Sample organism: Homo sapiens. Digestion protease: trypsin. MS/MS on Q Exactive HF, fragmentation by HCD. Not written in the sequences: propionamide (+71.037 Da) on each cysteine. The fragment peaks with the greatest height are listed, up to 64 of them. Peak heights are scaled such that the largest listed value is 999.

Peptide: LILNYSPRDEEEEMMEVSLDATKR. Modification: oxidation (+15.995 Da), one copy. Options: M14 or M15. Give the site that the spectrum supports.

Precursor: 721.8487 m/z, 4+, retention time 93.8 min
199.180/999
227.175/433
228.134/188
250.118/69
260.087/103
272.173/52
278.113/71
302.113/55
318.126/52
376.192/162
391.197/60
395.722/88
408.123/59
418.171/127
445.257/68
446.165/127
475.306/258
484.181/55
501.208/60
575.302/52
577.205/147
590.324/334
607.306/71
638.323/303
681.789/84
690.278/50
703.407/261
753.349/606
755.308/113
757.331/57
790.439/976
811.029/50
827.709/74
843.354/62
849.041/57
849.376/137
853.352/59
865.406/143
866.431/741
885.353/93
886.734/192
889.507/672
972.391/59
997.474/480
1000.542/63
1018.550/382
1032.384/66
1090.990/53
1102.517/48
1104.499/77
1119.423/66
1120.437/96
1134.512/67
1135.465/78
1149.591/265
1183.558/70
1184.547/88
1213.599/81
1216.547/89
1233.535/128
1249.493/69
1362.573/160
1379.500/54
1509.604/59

y10(2+) at 575.302 and y10 at 1149.591: consistent with M14, not with M15. LILNYSPRDEEEEM[+15.9949]MEVSLDATKR, modified at M14.

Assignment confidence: 98%
Peak labels:
| m/z | ion |
|---|---|
| 199.180 | a2 |
| 790.439 | y7 |
| 889.507 | y8 |
| 227.175 | b2 |
| 1018.550 | y9 |
| 590.324 | y5 |
| 1149.591 | y10 |
| 703.407 | y6 |
| 886.734 | y22(3+) |
| 228.134 | int(LN) |
| 849.376 | y21(3+)+i |
| 395.722 | y7(2+) |
| 278.113 | int(NY) |
| 250.118 | int(NY-CO) |
| 445.257 | y8(2+) |
| 1134.512 | y19(2+) |
| 1000.542 | y9-H2O |
| 391.197 | int(LNY) |
| 408.123 | int(EM[+15.9949]M) |
| 849.041 | y21(3+) |
| 1090.990 | y18(2+) |
| 575.302 | y10(2+) |
| 811.029 | y20(3+) |